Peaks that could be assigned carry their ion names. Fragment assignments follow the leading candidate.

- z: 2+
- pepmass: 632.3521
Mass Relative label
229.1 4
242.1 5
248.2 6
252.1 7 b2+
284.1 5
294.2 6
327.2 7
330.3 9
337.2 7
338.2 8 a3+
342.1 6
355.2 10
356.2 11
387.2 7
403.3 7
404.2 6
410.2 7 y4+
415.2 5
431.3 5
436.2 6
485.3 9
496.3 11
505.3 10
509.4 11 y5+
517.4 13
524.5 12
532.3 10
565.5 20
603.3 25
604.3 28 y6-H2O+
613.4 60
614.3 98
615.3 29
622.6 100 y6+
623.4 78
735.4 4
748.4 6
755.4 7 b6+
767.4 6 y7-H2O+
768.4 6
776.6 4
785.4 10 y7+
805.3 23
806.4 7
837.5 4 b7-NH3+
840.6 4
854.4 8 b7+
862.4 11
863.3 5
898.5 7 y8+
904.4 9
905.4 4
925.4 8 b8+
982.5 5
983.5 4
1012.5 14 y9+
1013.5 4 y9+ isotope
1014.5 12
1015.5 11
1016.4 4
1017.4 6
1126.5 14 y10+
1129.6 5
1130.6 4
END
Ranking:
  HNNLYLVATSK[+4.0251] - 99%
Mods: a SILAC label on K11
Formula: C56H86[2H]4N16O17
Monoisotopic mass: 1262.6921 Da
Error: -1.9 ppm
Bonds covered: 8 of 10
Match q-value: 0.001
Protein match: AP-1 complex subunit mu-1 (AP1M1, Q9BXS5)
Position in protein: 62-72
Precursor neutral mass: 1262.690 Da

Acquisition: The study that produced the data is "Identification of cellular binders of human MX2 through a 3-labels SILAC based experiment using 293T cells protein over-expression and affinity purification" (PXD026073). Sampled organism(s): Homo sapiens. The sample: strain: 293T; material: cell lysate; extract: streptavidin affinity purification. Digestion was done with trypsin. Instrument for these spectra: LTQ Orbitrap Velos. Fragment tolerance: 0.5 m/z.